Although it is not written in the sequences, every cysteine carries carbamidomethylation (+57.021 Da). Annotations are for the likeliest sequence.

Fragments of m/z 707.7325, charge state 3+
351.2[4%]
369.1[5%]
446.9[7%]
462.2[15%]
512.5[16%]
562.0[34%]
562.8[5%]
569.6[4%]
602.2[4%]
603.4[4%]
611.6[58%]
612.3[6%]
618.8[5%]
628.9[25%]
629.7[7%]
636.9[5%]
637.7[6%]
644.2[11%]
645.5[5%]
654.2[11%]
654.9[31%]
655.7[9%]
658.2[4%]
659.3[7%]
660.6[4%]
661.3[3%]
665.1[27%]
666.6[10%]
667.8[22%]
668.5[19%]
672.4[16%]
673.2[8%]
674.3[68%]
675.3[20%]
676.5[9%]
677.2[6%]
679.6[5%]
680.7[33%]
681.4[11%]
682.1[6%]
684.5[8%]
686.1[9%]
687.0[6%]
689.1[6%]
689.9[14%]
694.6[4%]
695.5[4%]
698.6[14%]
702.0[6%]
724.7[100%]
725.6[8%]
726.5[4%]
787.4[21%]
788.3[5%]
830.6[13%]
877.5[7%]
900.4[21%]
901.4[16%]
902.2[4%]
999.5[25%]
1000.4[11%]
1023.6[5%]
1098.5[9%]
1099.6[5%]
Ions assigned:
- y4, 462.2
- y6, 674.3
- y7, 787.4
- y8, 900.4
- y9, 999.5
- y10, 1098.5
- b3, 369.1
- b9, 1023.6
- b9²⁺, 512.5
- b10²⁺, 562.0
- b11²⁺, 611.6
- b12²⁺, 667.8
- b13²⁺, 724.7
- b15²⁺, 830.6
- b3-H2O, 351.2
- y6+i, 675.3
- y7+i, 788.3
- y9+i, 1000.4
- y10+i, 1099.6
Best hit: RPDNKGKNIVVLLPDTGER
P(correct): 99%
Mods: none
Formula: C91H157N29O29
Monoisotopic mass: 2120.1702 Da
Mass error: +2.6 ppm
Matched intensity: 52%
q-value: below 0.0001
Measured neutral mass: 2120.176 Da
Order taken from the database: R1-D3, N4-I9, P14-D15, T16-R19

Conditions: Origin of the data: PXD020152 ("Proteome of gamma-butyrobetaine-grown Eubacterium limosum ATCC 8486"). The analysed material came from Eubacterium limosum. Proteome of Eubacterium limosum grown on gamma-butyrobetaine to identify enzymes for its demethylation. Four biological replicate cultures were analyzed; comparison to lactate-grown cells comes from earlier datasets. Sample conditions: strain: ATCC 8486; genome: CP019962.1; material: cells; treatment: gamma-butyrobetaine as growth substrate; dose: 50 mM; medium: defined anaerobic low salt medium. Proteins were cut into peptides with trypsin. Source instrument: Orbitrap Fusion. Fragment tolerance: 0.5 m/z.